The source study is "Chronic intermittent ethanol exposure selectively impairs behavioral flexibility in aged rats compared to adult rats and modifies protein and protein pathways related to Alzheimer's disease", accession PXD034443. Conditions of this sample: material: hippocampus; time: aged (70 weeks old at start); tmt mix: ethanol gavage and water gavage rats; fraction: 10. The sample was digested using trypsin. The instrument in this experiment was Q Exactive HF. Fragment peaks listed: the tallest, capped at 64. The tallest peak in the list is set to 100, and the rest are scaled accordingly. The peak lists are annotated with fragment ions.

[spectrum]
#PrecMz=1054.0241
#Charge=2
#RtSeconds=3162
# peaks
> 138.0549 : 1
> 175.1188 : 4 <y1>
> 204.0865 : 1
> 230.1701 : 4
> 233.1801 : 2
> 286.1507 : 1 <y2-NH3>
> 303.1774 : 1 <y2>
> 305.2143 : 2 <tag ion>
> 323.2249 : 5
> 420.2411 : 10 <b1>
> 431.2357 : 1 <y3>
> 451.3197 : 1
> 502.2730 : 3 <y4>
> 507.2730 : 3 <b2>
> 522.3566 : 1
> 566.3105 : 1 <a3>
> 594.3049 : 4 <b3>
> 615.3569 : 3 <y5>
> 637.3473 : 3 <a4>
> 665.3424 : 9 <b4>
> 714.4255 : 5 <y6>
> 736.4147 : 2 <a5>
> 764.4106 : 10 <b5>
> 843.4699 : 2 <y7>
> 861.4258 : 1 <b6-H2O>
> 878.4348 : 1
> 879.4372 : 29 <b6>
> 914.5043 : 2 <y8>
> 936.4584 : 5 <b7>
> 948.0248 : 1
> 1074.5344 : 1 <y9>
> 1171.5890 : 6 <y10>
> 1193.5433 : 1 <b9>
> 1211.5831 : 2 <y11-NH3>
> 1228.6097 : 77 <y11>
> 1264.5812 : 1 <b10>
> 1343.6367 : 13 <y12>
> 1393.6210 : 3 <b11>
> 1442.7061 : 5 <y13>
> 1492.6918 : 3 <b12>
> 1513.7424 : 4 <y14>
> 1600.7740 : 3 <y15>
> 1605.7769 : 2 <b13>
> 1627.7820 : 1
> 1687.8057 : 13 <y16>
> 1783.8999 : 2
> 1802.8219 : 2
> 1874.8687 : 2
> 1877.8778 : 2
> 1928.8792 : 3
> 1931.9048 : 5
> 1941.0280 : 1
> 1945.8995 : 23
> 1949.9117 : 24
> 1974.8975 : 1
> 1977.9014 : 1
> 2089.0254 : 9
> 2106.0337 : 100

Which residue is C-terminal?
Arginine, i.e. R.

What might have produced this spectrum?
* [+304.2071]-DSSAVDGPC[+57.0215]AEVLAQQR [firm, 99%]